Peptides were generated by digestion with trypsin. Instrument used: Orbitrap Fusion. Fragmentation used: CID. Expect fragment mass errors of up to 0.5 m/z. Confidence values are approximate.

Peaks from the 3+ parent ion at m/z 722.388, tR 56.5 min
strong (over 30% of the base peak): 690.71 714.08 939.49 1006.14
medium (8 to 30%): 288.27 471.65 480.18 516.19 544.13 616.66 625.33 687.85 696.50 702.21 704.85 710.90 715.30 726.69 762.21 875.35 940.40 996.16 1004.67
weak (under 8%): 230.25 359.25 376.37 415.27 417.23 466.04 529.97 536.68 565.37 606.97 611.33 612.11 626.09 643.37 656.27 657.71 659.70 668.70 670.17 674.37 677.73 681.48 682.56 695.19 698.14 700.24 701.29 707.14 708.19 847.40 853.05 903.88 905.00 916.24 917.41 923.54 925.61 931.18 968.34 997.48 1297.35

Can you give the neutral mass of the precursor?
The neutral mass is 2164.142 Da, from (m/z − 1.00728) × 3.

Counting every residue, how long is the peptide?
14 amino acid residues.

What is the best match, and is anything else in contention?
(+229.16)-ELK(+229.16)EQYSDAPEEIR (prob. 0.99)

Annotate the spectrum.
m/z 288.27: y2
m/z 359.25: b1
m/z 417.23: y3
m/z 480.18: b4²⁺
m/z 544.13: b5²⁺
m/z 625.33: b6²⁺ or y5-H2O
m/z 643.37: y5
m/z 696.50: y6-H2O
m/z 714.08: y6
m/z 726.69: b8²⁺
m/z 762.21: b9²⁺
m/z 847.40: y12²⁺
m/z 875.35: b11²⁺
m/z 903.88: y13²⁺
m/z 939.49: b12²⁺
m/z 996.16: b13²⁺

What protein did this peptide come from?
Neuroguidin (NGDN, Q8NEJ9), residues 208 to 221.

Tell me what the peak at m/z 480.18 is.
The peak at m/z 480.18 is assigned to b4²⁺, which represents the first 4 residues (ELKE), charge 2+.

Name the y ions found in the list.
y2, y3, y5, y6, y12 and y13.